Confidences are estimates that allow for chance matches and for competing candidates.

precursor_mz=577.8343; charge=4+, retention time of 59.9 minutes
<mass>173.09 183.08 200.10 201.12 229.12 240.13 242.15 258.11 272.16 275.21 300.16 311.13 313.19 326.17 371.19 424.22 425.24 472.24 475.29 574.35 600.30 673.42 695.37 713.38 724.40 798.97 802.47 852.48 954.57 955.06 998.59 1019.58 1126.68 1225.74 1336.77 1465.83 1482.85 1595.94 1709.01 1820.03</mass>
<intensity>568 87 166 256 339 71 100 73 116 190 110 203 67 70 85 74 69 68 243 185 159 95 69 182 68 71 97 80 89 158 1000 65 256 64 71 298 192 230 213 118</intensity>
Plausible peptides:
  TAVEAQLLQEVKPVEVVAEKK, 99%
PTMs: none
Chemical formula: C103H178N26O33
Theoretical neutral mass: 2307.3050 Da
Matched intensity: 87%
Backbone bonds with an ion: 15 of 20
Protein match: Uncharacterized protein (SMACR_06292, A0A8S8ZWH9)
Protein positions: 660-680
Neutral mass: 2307.308 Da
Order not fixed by the main ion series: T1-A2, Q9-E10, P13-V14, A18-E19
Peak labels:
mz,ion
173.09,b(2)
200.10,int. AQ
201.12,int. VE-CO
229.12,int. VE
242.15,int. QL
258.11,int. QE
272.16,b(3)
275.21,y(2)
300.16,int. AVE
313.19,int. AQL
326.17,int. PVE
371.19,int. LQE
425.24,int. PVEV
472.24,b(5)
475.29,y(4)
574.35,y(5)
600.30,b(6)
673.42,y(6)
695.37,b(7)-H2O
713.38,b(7)
802.47,y(7)
954.57,y(17)++
998.59,y(9)
1126.68,y(10)
1225.74,y(11)
1336.77,y(12)-H2O
1465.83,y(13)-NH3
1482.85,y(13)
1595.94,y(14)
1709.01,y(15)
1820.03,y(16)-NH3

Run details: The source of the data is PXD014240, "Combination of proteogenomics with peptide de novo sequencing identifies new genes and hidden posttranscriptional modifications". Sample species: Sordaria macrospora. Experimental condition: strain: R19027 (wild type); genotype: wild type; genome: PRJNA391581; material: mycelium; time: 7 days; medium: BMM liquid medium; method: trypsin digestion, pH 8. The sample was digested using trypsin.